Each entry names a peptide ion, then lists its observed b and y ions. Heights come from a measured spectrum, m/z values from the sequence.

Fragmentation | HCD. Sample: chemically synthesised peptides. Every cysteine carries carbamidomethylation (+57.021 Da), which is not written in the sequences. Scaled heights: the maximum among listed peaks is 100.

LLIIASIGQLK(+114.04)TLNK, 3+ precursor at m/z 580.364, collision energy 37
[227.175,100] b(2)
[1015.589,63] y(8)
[717.425,35] y(5)
[475.287,25] y(4)
[830.509,25] y(6)
[261.156,23] y(2)
[1286.743,19] y(11)
[1215.706,15] y(10)
[340.259,12] b(3)
[1128.674,11] y(9)
[147.113,10] y(1)
[958.568,10] y(7)
[374.240,8] y(3)
[508.298,6] y(8)(2+)
[643.875,5] y(11)(2+)
[564.840,4] y(9)(2+)
[700.417,4] y(12)(2+)
[608.356,3] y(10)(2+)
[131.081,2] y(2)(2+)
[479.788,1] y(7)(2+)

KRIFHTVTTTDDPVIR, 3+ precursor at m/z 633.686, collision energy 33
[484.324,100] y(4)
[392.235,28] b(6)(2+)
[1017.521,26] y(9)
[341.711,25] b(5)(2+)
[441.769,19] b(7)(2+)
[175.119,16] y(1)
[599.351,14] y(5)
[815.426,14] y(7)
[916.473,14] y(8)
[682.415,11] b(5)
[714.378,10] y(6)
[492.293,5] b(8)(2+)
[1116.589,5] y(10)
[545.356,4] b(4)
[708.367,4] b(12)(2+)
[542.817,3] b(9)(2+)
[783.462,3] b(6)
[242.666,2] y(4)(2+)
[285.203,2] b(2)
[288.203,2] y(2)
[650.854,2] b(11)(2+)
[882.531,2] b(7)
[677.852,1] y(12)(2+)

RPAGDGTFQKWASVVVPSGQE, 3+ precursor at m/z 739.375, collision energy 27
[517.225,100] y(5)
[850.449,51] b(16)(2+)
[800.915,34] b(15)(2+)
[751.381,18] b(14)(2+)
[616.294,17] y(6)
[658.331,10] b(12)(2+)
[707.870,10] y(13)(2+)
[930.443,10] b(9)
[148.060,8] y(1)
[333.140,5] y(3)
[276.119,4] y(2)
[497.247,4] b(5)
[701.847,4] b(13)(2+)
[802.384,4] b(8)
[420.173,3] y(4)
[622.812,3] b(11)(2+)
[655.316,3] b(7)
[942.492,3] b(18)(2+)
[1035.032,3] b(20)(2+)
[1058.538,3] b(10)
[254.161,2] b(2)
[529.773,2] b(10)(2+)
[715.362,2] y(7)
[971.003,2] b(19)(2+)
[1244.617,2] b(11)
[1315.654,2] b(12)
[325.198,1] b(3)
[898.976,1] b(17)(2+)

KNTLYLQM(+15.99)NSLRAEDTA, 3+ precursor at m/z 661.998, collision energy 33
[620.340,100] b(5)
[733.424,56] b(6)
[191.103,54] y(2)
[662.310,47] y(6)
[775.394,46] y(7)
[976.469,45] y(9)
[897.446,43] b(15)(2+)
[457.277,37] b(4)
[862.427,34] y(8)
[861.483,28] b(7)
[243.145,25] b(2)
[1123.505,20] y(10)
[344.193,14] b(3)
[367.216,12] b(6)(2+)
[839.933,12] b(14)(2+)
[739.893,9] b(12)(2+)
[504.763,8] b(8)(2+)
[306.130,7] y(3)
[947.970,6] b(16)(2+)
[310.674,3] b(5)(2+)
[431.245,3] b(7)(2+)
[871.425,3] y(15)(2+)
[1008.518,3] b(8)
[1251.563,3] y(11)
[562.256,2] y(10)(2+)
[626.285,2] y(11)(2+)

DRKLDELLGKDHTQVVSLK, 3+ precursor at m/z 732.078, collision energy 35
[147.113,100] y(1)
[347.229,37] y(3)
[260.197,32] y(2)
[628.341,28] b(5)
[757.384,18] b(6)
[825.434,16] b(14)(2+)
[870.468,13] b(7)
[761.405,12] b(13)(2+)
[874.968,12] b(15)(2+)
[435.738,10] b(7)(2+)
[446.297,10] y(4)
[983.552,10] b(8)
[456.269,9] y(8)(2+)
[513.314,9] b(4)
[673.424,9] y(6)
[710.881,9] b(12)(2+)
[774.472,9] y(7)
[1026.558,9] y(9)
[1040.573,9] b(9)
[272.135,7] b(2)
[911.531,7] y(8)
[314.674,6] b(5)(2+)
[492.280,6] b(8)(2+)
[606.341,6] y(11)(2+)
[642.351,6] b(11)(2+)
[924.502,6] b(16)(2+)
[1024.560,6] b(18)(2+)
[379.196,4] b(6)(2+)
[513.783,4] y(9)(2+)
[545.366,4] y(5)
[577.830,4] y(10)(2+)
[662.883,4] y(12)(2+)
[584.838,3] b(10)(2+)
[1168.668,3] b(10)
[1283.695,3] b(11)

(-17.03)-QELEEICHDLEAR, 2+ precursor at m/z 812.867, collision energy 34
[900.399,100] y(7)
[354.166,64] b(3)
[740.369,54] y(6)
[246.156,50] y(2)
[1013.483,42] y(8)
[488.283,40] y(4)
[603.310,37] y(5)
[483.209,33] b(4)
[175.119,30] y(1)
[1142.526,29] y(9)
[450.703,25] y(7)(2+)
[612.251,18] b(5)
[375.199,16] y(3)
[507.245,14] y(8)(2+)
[241.082,13] b(2)
[370.688,13] y(6)(2+)
[571.767,13] y(9)(2+)
[1137.452,12] b(9)
[1271.568,11] y(10)
[636.288,10] y(10)(2+)
[692.830,7] y(11)(2+)
[1379.578,5] b(11)
[725.335,4] b(6)
[1250.536,3] b(10)
[1022.425,2] b(8)

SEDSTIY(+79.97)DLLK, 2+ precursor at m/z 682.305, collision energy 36
[217.082,100] b(2)
[731.338,93] y(5)
[844.422,58] y(6)
[332.109,46] b(3)
[945.469,39] y(7)
[1147.528,35] y(9)
[147.113,31] y(1)
[1032.501,29] y(8)
[373.281,28] y(3)
[260.197,24] y(2)
[488.308,22] y(4)
[419.141,2] b(4)
[422.714,2] y(6)(2+)
[473.238,2] y(7)(2+)
[520.189,1] b(5)

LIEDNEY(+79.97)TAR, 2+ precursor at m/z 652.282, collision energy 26
[1077.388,100] y(8)
[227.175,50] b(2)
[948.346,47] y(7)
[539.198,22] y(8)(2+)
[833.319,21] y(6)
[590.233,20] y(4)
[595.740,18] y(9)(2+)
[719.276,13] y(5)
[347.204,9] y(3)
[356.218,8] b(3)
[175.119,6] y(1)
[1190.473,6] y(9)
[246.156,4] y(2)
[471.245,4] b(4)
[417.163,2] y(6)(2+)
[714.330,2] b(6)

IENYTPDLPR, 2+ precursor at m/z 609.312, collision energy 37
[597.336,100] y(5)
[385.256,78] y(3)
[975.489,63] y(8)
[698.383,46] y(6)
[243.134,44] b(2)
[861.446,32] y(7)
[272.172,24] y(2)
[1104.532,18] y(9)
[357.177,17] b(3)
[175.119,15] y(1)
[299.171,8] y(5)(2+)
[500.283,7] y(4)
[520.240,2] b(4)

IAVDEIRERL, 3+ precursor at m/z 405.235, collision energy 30
[550.807,100] y(9)(2+)
[515.288,51] y(8)(2+)
[408.240,17] y(6)(2+)
[343.719,11] y(5)(2+)
[465.754,9] y(7)(2+)
[185.128,7] b(2)
[287.177,4] y(4)(2+)
[132.102,3] y(1)
[288.203,2] y(2)
[399.229,2] b(7)(2+)
[417.246,1] y(3)

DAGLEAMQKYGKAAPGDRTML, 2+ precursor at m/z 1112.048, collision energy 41
[244.093,100] b(3)
[789.392,70] y(7)
[520.291,62] y(4)
[1116.583,50] y(11)
[931.467,42] y(9)
[1279.646,37] y(12)
[187.071,34] b(2)
[860.429,33] y(8)
[357.177,29] b(4)
[557.257,29] b(6)
[486.219,20] b(5)
[1407.741,13] y(13)
[1059.562,10] y(10)
[688.297,7] b(7)
[692.340,5] y(6)
[635.318,4] y(5)
[1107.514,4] b(10)
[263.142,3] y(2)
[704.374,3] y(13)(2+)

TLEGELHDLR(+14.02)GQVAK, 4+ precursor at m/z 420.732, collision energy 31
[393.253,100] y(7)(2+)
[519.296,81] y(9)(2+)
[668.870,54] y(12)(2+)
[215.139,48] b(2)
[147.113,44] y(1)
[575.838,36] y(10)(2+)
[446.249,35] y(12)(3+)
[450.767,28] y(8)(2+)
[218.150,22] y(2)
[733.392,15] y(13)(2+)
[346.533,13] y(9)(3+)
[785.499,13] y(7)
[384.228,12] y(10)(3+)
[640.359,12] y(11)(2+)
[900.526,11] y(8)
[489.263,8] y(13)(3+)
[317.218,6] y(3)
[502.298,5] y(5)
[1037.585,4] y(9)
[672.415,1] y(6)